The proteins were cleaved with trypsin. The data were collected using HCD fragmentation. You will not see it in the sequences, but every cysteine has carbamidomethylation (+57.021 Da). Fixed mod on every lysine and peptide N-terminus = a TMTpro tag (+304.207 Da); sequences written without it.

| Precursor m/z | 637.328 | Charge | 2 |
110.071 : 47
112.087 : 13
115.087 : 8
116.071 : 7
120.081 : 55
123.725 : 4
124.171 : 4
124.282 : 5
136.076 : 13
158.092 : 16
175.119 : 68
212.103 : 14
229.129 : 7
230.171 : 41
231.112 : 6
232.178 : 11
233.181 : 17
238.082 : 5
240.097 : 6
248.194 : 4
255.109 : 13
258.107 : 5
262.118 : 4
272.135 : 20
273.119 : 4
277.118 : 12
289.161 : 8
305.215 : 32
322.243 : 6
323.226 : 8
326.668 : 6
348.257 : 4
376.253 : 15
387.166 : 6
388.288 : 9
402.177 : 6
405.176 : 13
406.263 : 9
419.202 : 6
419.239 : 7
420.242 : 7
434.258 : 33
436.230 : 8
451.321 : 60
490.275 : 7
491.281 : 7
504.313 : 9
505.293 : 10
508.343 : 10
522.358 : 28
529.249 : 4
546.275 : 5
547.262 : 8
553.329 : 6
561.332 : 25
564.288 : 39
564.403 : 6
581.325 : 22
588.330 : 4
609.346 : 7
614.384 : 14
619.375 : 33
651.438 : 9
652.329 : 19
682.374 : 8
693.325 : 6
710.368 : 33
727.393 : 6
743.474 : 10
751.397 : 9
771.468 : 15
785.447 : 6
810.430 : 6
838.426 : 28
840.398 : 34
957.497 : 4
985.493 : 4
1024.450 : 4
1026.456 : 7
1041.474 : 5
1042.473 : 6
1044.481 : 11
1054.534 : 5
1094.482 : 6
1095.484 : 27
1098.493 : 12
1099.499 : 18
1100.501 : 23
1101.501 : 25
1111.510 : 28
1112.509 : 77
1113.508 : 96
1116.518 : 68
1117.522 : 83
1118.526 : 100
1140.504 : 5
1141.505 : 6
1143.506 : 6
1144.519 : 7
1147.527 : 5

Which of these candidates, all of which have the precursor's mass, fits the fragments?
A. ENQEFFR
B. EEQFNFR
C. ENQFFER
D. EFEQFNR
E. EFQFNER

D fits best. b and y ions with a match: 3 for A, 5 for B, 3 for C, 11 for D and 5 for E.

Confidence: firm, 99%
Annotated peaks: imm(R-NH3) at 112.087, imm(F) at 120.081, y_1-NH3 at 158.092, y_1 at 175.119, y_2-NH3 at 272.135, y_2 at 289.161, cleaved tag at 305.215, internal FEQ-H2O at 387.166, internal FEQ at 405.176, a_1 at 406.263, y_3-NH3 at 419.202, b_1 at 434.258, y_3 at 436.230, y_4-H2O at 546.275, y_4-NH3 at 547.262, a_2 at 553.329, y_4 at 564.288, b_2 at 581.325, a_3 at 682.374, y_5 at 693.325, b_3 at 710.368, a_4 at 810.430, b_4 at 838.426, y_6 at 840.398, a_5 at 957.497, b_5 at 985.493